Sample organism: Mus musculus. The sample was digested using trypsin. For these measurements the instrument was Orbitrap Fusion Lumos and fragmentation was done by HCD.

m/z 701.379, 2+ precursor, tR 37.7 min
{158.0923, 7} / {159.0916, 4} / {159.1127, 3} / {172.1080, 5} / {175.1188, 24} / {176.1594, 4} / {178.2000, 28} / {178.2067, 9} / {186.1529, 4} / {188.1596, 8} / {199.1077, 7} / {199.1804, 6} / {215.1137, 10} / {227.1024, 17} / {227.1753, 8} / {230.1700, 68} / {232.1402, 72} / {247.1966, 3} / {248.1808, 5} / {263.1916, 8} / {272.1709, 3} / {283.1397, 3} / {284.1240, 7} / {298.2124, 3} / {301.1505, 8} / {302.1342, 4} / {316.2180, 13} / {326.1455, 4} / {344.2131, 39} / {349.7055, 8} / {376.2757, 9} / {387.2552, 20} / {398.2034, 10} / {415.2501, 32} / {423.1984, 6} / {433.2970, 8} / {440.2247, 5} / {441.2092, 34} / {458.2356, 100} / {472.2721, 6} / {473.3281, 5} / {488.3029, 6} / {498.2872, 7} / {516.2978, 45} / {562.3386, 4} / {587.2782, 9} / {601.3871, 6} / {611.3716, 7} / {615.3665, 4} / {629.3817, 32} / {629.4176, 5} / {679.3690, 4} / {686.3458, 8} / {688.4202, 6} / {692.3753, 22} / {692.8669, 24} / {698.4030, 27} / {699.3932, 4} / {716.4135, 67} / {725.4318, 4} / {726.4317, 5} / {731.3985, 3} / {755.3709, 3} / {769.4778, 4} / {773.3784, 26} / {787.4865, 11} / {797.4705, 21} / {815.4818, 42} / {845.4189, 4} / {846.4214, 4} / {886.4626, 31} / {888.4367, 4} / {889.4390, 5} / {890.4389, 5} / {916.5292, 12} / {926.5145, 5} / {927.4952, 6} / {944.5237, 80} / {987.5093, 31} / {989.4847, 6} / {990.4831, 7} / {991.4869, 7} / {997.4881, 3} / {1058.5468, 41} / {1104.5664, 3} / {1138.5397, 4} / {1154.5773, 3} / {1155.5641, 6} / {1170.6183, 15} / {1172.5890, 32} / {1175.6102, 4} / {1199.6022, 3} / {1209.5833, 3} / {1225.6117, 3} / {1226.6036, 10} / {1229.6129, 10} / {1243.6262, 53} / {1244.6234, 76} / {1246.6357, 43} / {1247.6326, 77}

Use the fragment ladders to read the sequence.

For the precursor at m/z 701.379 in charge state 2+, the neutral mass is 1400.743 Da.

y ions in order from the C-terminus, measured from water plus a proton (19.018):
y1 175.1188: +156.1010 = R
y2 232.1402: +57.0214 = G
y4 458.2356: +226.0954 = perhaps E + P (order unknown)
y5 587.2782: +129.0426 = E
y6 686.3458: +99.0676 = V
y7 773.3784: +87.0326 = S
y8 886.4626: +113.0842 = L/I
y9 987.5093: +101.0467 = T
y10 1058.5468: +71.0375 = A
Final y -> MH+: 343.20 = N with the terminal +229.16

From the N-terminus, the b series, with one proton (1.007) as its origin:
b1 344.2131: +343.2058 = N with the terminal +229.16
b2 415.2501: +71.0370 = A
b3 516.2978: +101.0477 = T
b4 629.3817: +113.0839 = L/I
b5 716.4135: +87.0318 = S
b6 815.4818: +99.0683 = V
b7 944.5237: +129.0419 = E
b9 1170.6183: +226.0946 = perhaps E + P (order unknown)
The whole peptide (MH+ - H2O) lies 213.12 above the last b ion, matching perhaps G + R, or N + V (order unknown)

Combined: [TMT6plex]-NATLSVE(226.0946 Da)GR. These steps give only the mass of each gap. L is written for L/I.

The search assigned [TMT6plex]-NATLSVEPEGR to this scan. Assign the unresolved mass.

226.0946: PE, 226.095 by calculation
The whole peptide comes to 1400.746 Da, against 1400.743 measured.

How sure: confident
Assignments:
- 158.09: y1-NH3
- 175.12: y1
- 199.11: int(EP-CO)
- 215.11: y2-NH3
- 227.10: int(EP)
- 230.17: intact tag
- 232.14: y2
- 284.12: int(PEG)
- 316.22: a1
- 344.21: b1
- 387.26: a2
- 415.25: b2
- 440.22: y4-H2O
- 441.21: y4-NH3
- 458.24: y4
- 488.30: a3
- 498.29: b3-H2O
- 516.30: b3
- 587.28: y5
- 601.39: a4
- 611.37: b4-H2O
- 629.38: b4
- 686.35: y6
- 688.42: a5
- 692.38: p-H2O^2
- 692.87: p-NH3^2
- 698.40: b5-H2O
- 699.39: b5-NH3
- 716.41: b5
- 755.37: y7-H2O
- 773.38: y7
- 787.49: a6
- 797.47: b6-H2O
- 815.48: b6
- 886.46: y8
- 916.53: a7
- 926.51: b7-H2O
- 927.50: b7-NH3
- 944.52: b7
- 987.51: y9
- 1058.55: y10
- 1170.62: b9